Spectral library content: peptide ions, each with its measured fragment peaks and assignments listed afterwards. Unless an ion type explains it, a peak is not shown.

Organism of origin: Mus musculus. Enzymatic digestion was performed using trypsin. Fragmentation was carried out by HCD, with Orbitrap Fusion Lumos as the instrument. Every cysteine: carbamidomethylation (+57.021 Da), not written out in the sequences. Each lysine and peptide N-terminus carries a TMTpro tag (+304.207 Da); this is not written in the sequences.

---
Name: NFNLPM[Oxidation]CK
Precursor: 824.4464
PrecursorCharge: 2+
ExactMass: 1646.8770
mzs: [305.215,391.262,419.258,451.320,538.331,566.327,611.352,652.374,663.340,680.369,694.389,776.426,791.442,815.932,855.439,904.526,968.522,973.546,1018.568,1165.635]
intensities: [14,6,30,20,12,17,18,12,3,72,6,2,100,3,33,11,3,4,8,5]
annotation: ["intact tag","a1","b1","y1","a2","b2","y2","a3","b3-NH3","b3","y3-CH4SO","b4-NH3","y4-CH4SO","precursor-NH3++","y4","y5-CH4SO","y5","b6-CH4SO","y6-CH4SO","y7-CH4SO"]
Chance of being right: 99%